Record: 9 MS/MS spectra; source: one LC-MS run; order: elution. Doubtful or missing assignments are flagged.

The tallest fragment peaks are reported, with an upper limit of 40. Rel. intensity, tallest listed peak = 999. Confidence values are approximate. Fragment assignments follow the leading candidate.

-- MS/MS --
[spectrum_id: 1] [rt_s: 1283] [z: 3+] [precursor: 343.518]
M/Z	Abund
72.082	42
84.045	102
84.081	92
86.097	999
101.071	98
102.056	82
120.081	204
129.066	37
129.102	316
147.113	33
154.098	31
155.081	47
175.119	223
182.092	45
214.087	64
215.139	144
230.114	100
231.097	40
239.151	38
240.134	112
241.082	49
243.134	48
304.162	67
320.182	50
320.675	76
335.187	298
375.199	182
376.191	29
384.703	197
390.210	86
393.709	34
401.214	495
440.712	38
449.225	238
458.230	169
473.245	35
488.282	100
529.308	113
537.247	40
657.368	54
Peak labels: {"175.119": "y1", "304.162": "y2", "401.214": "y3", "529.308": "y4", "657.368": "y5", "393.709": "y6 2+", "458.230": "y7 2+", "243.134": "b2", "320.182": "y5-H2O 2+", "320.675": "y5-NH3 2+", "384.703": "y6-H2O 2+", "449.225": "y7-H2O 2+", "215.139": "a2", "84.045": "imm. E-H2O", "84.081": "imm. K-NH3", "86.097": "imm. L/I", "101.071": "imm. Q", "102.056": "imm. E"}
Proposed peptides: {"LEEQKPER": "99%"}

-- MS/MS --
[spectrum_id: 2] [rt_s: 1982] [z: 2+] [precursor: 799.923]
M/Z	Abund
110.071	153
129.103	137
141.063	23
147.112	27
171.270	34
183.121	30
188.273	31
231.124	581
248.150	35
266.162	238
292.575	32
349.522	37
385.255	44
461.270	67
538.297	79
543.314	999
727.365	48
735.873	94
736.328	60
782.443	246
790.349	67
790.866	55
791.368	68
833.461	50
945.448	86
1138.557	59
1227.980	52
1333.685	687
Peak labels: {"147.112": "y1", "461.270": "y4", "833.461": "y7", "1333.685": "y12", "735.873": "y13 2+", "266.162": "b2", "1138.557": "b10", "129.103": "y1-H2O", "543.314": "y5-NH3", "727.365": "y13-NH3 2+", "248.150": "b2-H2O", "110.071": "imm. H"}
Proposed peptides: {"KHPSSTQC(cam)LVSVQK": "90%"}

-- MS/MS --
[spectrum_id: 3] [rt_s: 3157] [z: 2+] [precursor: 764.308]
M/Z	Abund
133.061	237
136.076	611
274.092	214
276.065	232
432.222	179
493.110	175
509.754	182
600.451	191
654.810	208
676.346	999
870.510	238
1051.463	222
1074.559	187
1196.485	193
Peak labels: {"432.222": "y4", "676.346": "y6", "1051.463": "y10", "276.065": "b2"}
Proposed peptides: {"DC(cam)SNGC(cam)SAPFAGER": "90%"}

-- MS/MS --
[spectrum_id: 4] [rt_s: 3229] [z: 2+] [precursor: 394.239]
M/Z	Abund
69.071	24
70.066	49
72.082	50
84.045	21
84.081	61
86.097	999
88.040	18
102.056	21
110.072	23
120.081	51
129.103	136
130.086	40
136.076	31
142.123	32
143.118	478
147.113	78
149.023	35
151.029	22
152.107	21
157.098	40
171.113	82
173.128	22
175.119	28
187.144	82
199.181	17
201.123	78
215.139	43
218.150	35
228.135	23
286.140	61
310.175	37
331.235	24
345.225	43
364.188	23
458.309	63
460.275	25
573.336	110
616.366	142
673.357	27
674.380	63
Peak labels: {"175.119": "y1", "345.225": "y3", "458.309": "y4", "573.336": "y5", "674.380": "y6", "215.139": "b2", "187.144": "a2", "143.118": "internal IG-CO", "171.113": "internal IG", "286.140": "internal DIG", "86.097": "imm. L/I", "88.040": "imm. D"}
Proposed peptides: {"LTDIGIR": "98%"}

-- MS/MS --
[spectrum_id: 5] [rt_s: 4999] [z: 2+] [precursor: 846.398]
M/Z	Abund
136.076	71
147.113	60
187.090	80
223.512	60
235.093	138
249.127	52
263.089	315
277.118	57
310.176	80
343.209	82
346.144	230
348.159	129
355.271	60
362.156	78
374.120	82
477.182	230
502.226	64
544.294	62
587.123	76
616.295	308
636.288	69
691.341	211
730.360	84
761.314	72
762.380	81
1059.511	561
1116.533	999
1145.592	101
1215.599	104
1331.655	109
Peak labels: {"691.341": "y6", "762.380": "y7", "1059.511": "y10", "1116.533": "y11", "1215.599": "y12", "263.089": "b2", "362.156": "b3", "477.182": "b4", "235.093": "a2", "346.144": "internal MVD"}
Proposed peptides: {"MMVDVGPEAASNDLSR": "90%"}

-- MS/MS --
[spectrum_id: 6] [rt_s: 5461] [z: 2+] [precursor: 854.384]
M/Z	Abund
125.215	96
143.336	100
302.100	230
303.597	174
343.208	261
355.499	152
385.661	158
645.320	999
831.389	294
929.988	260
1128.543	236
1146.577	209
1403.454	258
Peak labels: {"645.320": "y6", "831.389": "y7", "1146.577": "y10", "302.100": "b3"}
Proposed peptides: {"GDEMETLTWPNADTK": "90%"}

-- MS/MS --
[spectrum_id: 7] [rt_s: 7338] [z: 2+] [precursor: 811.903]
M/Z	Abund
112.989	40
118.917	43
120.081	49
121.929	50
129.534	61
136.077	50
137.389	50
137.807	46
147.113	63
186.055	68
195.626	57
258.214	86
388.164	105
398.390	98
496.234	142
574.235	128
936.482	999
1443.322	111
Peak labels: {"147.113": "y1", "496.234": "y4", "936.482": "y8", "574.235": "b5", "388.164": "internal C(cam)NL", "120.081": "imm. F"}
Proposed peptides: {"ADC(cam)NLLPMVIFSDK": "90%"}

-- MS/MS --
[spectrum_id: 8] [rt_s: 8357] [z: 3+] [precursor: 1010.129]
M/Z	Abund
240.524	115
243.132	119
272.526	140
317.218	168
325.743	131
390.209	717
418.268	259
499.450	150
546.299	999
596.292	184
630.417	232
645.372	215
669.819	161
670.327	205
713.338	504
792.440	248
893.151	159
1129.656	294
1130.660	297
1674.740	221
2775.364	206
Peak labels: {"390.209": "y4", "546.299": "y6", "645.372": "y7", "792.440": "y8", "1674.740": "y16", "713.338": "b8"}
Proposed peptides: {"AVAGEADVPFYYASGSEFDEMFVGVGASR": "60%"}

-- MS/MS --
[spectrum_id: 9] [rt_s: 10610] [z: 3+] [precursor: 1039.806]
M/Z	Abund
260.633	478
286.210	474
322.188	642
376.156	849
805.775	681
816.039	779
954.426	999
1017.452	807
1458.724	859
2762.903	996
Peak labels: {"322.188": "y2", "954.426": "y8", "376.156": "b3"}
Proposed peptides: {"M(ox)DLIDLEDETIDAEVMNSLAVTMDDFR": "55%", "MDLIDLEDETIDAEVM(ox)NSLAVTMDDFR": "5%"}
Localization is not certain.

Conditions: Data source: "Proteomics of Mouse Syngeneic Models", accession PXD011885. The sample derives from Mus musculus. Conditions of this sample: strain: MC38; tumor type: colorectal cancer; extract: membrane-enriched fraction. The proteins had been digested by trypsin. MS instrument: Q Exactive | fragmentation: HCD.